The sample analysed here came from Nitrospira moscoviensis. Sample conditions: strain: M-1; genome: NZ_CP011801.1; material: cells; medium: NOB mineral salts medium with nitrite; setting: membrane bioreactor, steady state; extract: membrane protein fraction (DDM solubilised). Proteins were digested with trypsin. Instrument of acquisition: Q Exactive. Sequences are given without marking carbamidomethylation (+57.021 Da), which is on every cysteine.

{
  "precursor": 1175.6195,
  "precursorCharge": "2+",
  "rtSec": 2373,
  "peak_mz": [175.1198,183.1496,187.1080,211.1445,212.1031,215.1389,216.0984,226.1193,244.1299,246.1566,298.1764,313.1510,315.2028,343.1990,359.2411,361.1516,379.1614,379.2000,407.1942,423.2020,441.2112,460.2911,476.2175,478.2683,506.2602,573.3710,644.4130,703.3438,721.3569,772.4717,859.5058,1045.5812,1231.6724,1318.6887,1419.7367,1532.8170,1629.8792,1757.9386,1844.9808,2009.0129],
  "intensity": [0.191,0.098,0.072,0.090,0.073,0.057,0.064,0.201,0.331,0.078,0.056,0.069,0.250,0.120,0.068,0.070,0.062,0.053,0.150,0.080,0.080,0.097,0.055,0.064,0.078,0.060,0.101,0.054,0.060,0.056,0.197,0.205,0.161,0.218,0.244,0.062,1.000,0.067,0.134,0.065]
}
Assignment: VSGVYSQPITSWWSQALTLAR (confident)
Mods: none
Formula: C108H164N28O31
Theoretical neutral mass: 2349.2117 Da
Precursor error: +5.4 ppm
Share of listed intensity explained: 92%
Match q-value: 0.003
Source protein: Putative Vitamin B12 transporter BtuB (NITMOv2_1830, A0A0K2GBC1)
Protein positions: 285-305
Taxon: Nitrospira moscoviensis
Termini: one end was not made by the enzyme
Peaks accounted for: 175.12 y1 +R; 246.16 y2 +A; 359.24 y3 +L; 460.29 y4 +T; 573.37 y5 +L; 644.41 y6 +A; 772.47 y7 +Q; 859.51 y8 +S; 1045.58 y9 +W; 1231.67 y10 +W; 1318.69 y11 +S; 1419.74 y12 +T; 1532.82 y13 +I; 1629.88 y14 +P; 1757.94 y15 +Q; 1844.98 y16 +S; 187.11 b2 +VS; 244.13 b3 +G; 343.20 b4 +V; 506.26 b5 +Y; 721.36 b7 +SQ; 226.12 b3-H2O; 703.34 b7-H2O; 315.20 a4; 478.27 a5; 183.15 int(PI-CO); 211.14 int(PI); 215.14 int(IT); 216.10 int(SQ); 313.15 int(SQP); 361.15 int(YSQ-H2O); 379.16 int(YSQ); 407.19 int(SGVY); 476.22 int(YSQP)